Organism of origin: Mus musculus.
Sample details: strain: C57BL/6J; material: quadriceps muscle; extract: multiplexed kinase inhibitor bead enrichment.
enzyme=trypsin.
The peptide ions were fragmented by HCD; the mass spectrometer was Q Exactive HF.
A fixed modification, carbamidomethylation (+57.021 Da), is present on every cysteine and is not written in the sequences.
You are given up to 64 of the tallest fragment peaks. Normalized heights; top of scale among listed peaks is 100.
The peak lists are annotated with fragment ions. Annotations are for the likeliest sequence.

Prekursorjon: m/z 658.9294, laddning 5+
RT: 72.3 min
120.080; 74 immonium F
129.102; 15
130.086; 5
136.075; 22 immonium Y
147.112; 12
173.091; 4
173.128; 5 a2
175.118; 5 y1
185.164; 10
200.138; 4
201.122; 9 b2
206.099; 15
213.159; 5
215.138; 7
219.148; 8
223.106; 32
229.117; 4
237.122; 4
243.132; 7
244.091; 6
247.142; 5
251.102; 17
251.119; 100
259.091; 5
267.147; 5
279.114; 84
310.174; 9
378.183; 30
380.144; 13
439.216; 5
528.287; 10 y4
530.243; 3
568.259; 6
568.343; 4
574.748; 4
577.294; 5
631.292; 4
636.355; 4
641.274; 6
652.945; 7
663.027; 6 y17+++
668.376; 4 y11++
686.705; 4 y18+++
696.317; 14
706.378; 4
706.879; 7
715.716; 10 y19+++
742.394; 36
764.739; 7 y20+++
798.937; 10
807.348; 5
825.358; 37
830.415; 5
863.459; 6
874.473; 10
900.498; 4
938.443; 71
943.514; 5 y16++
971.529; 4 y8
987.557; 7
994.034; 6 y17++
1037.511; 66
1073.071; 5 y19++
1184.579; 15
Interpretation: LSTYSDGGAFFSATSTAYKHVKTTQLPQQR, probability 90%
PTMs: none
Molecular formula: C146H224N40O47
Error: -7.9 ppm
Cleavages seen: 10 of 29
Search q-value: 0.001